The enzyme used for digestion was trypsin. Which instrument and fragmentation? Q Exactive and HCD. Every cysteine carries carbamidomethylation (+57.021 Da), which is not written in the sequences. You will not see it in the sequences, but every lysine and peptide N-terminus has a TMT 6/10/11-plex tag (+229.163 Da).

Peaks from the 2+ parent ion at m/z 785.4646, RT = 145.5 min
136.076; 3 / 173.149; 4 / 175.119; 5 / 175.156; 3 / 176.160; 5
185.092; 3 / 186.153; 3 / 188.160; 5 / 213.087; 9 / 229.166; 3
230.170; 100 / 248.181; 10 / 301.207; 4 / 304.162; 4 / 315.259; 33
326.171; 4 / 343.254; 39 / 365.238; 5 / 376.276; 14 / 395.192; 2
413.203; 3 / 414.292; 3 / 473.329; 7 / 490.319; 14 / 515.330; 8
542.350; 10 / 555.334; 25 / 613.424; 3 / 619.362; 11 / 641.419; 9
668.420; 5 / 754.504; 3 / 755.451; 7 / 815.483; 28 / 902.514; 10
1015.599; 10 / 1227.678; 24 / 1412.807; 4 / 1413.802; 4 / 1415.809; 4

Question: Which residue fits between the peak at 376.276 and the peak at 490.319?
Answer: Observed difference: 114.043. Matching residue: asparagine (N). Residue mass: 114.043.

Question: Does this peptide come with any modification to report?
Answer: No, there is none to report.

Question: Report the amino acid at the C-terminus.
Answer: Lysine, i.e. K.

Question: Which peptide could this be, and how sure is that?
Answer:
1. LPDLSPVENK: 99%

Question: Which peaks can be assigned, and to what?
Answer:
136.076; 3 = none / 173.149; 4 = none / 175.119; 5 = none / 175.156; 3 = none / 176.160; 5 = none
185.092; 3 = internal-SP / 186.153; 3 = none / 188.160; 5 = none / 213.087; 9 = internal-PD / 229.166; 3 = none
230.170; 100 = intact tag / 248.181; 10 = none / 301.207; 4 = none / 304.162; 4 = none / 315.259; 33 = a1+
326.171; 4 = internal-PDL / 343.254; 39 = b1+ / 365.238; 5 = none / 376.276; 14 = y1+ / 395.192; 2 = none
413.203; 3 = internal-PDLS / 414.292; 3 = none / 473.329; 7 = none / 490.319; 14 = y2+ / 515.330; 8 = none
542.350; 10 = none / 555.334; 25 = b3+ / 613.424; 3 = none / 619.362; 11 = y3+ / 641.419; 9 = none
668.420; 5 = b4+ / 754.504; 3 = none / 755.451; 7 = b5+ / 815.483; 28 = y5+ / 902.514; 10 = y6+
1015.599; 10 = y7+ / 1227.678; 24 = y9+ / 1412.807; 4 = none / 1413.802; 4 = none / 1415.809; 4 = none